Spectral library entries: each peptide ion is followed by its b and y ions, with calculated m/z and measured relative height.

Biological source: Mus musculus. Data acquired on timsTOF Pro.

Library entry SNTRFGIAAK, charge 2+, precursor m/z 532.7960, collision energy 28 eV
```text
459.231; I=29 [b4]
606.299; I=44 [b5]
606.361; I=17 [y6]
663.321; I=40 [b6]
776.405; I=67 [b7]
847.442; I=81 [b8]
863.510; I=23 [y8]
918.479; I=100 [b9]
977.553; I=17 [y9]
```

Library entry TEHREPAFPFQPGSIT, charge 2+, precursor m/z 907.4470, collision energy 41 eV
```text
474.256; I=100 [y5]
524.258; I=94 [b4]
653.300; I=57 [b5]
821.390; I=47 [b7]
846.436; I=54 [y8]
968.458; I=73 [b8]
```

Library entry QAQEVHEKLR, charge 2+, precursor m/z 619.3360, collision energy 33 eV
```text
545.341; I=68 [y4]
682.399; I=100 [y5]
693.331; I=21 [b6]
781.468; I=55 [y6]
910.510; I=68 [y7]
1038.569; I=21 [y8]
```

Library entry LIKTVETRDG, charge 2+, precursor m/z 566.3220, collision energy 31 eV
```text
347.167; I=5 [y3]
355.270; I=12 [b3]
448.215; I=16 [y4]
456.318; I=18 [b4]
555.386; I=10 [b5]
577.258; I=26 [y5]
676.326; I=60 [y6]
684.429; I=8 [b6]
777.374; I=100 [y7]
785.477; I=4 [b7]
905.469; I=66 [y8]
1018.553; I=6 [y9]
```

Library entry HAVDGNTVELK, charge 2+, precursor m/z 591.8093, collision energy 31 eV
```text
308.172; I=91 [b3]
389.239; I=47 [y3]
423.199; I=67 [b4]
488.308; I=100 [y4]
589.356; I=54 [y5]
594.263; I=41 [b6]
695.311; I=45 [b7]
760.420; I=99 [y7]
794.379; I=45 [b8]
875.447; I=66 [y8]
923.422; I=48 [b9]
974.515; I=15 [y9]
1036.506; I=63 [b10]
1045.552; I=78 [y10]
```

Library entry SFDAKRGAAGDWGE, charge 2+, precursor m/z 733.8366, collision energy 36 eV
```text
391.161; I=41 [y3]
563.210; I=90 [y5]
634.247; I=10 [y6]
705.368; I=100 [b6]
762.305; I=43 [y8]
762.389; I=78 [b7]
833.426; I=58 [b8]
904.464; I=52 [b9]
918.406; I=36 [y9]
1046.501; I=47 [y10]
1076.512; I=58 [b11]
```

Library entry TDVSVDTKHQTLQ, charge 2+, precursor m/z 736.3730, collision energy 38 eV
```text
316.150; I=46 [b3]
361.208; I=33 [y3]
403.182; I=100 [b4]
489.267; I=22 [y4]
502.251; I=16 [b5]
617.278; I=16 [b6]
626.326; I=29 [y5]
718.325; I=4 [b7]
754.421; I=15 [y6]
846.420; I=12 [b8]
855.468; I=5 [y7]
970.495; I=31 [y8]
1069.564; I=25 [y9]
```